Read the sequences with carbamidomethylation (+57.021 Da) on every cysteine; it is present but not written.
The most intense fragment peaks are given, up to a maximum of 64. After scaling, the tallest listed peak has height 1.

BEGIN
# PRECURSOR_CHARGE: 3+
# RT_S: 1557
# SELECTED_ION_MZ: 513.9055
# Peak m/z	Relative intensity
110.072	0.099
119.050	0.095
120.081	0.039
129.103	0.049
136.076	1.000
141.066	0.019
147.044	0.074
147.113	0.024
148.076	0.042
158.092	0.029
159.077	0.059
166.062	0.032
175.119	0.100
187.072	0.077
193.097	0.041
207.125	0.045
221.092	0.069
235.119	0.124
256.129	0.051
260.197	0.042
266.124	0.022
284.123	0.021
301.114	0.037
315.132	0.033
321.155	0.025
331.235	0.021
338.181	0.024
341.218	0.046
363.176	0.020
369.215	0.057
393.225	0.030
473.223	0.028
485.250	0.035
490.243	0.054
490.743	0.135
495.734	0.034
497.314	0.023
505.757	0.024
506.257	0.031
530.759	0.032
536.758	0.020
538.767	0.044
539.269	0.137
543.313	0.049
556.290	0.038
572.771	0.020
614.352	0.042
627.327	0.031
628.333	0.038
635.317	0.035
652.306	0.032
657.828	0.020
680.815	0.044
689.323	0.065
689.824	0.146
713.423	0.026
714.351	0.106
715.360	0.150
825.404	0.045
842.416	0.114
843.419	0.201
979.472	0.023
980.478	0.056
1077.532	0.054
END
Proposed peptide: YGENPHQSAAFYR
Reliability: secure
Competing matches: n/a
Chemical formula: C69H94N20O21
Monoisotopic mass: 1538.6902 Da
Bonds covered: 10 of 12
Measured neutral mass: 1538.695 Da
Order taken from the database: Y1-G2, E3-N4
Fragment annotation: y1 175.119 | y2 338.181 | y3 485.250 | y4 556.290 | y5 627.327 | y6 714.351 | y7 842.416 | y8 979.472 | y8++ 490.243 | y9++ 538.767 | b2 221.092 | y1-NH3 158.092 | y2-NH3 321.155 | y4-NH3 539.269 | y7-NH3 825.404 | a2 193.097 | SA-H2O internal 141.066 | SA internal 159.077 | GE internal 187.072 | PH-CO internal 207.125 | PH internal 235.119 | HQ internal 266.124 | GEN internal 301.114 | PHQ internal 363.176 | immonium H 110.072 | immonium F 120.081 | immonium Y 136.076

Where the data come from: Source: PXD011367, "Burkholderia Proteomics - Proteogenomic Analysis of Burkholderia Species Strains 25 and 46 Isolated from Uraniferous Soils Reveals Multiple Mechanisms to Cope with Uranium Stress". The sample was obtained from Burkholderia sp. H5.7(2011). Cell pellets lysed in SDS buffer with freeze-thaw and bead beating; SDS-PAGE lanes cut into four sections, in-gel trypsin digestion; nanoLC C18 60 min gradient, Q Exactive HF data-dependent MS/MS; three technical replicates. The protein sample was treated with trypsin for digestion.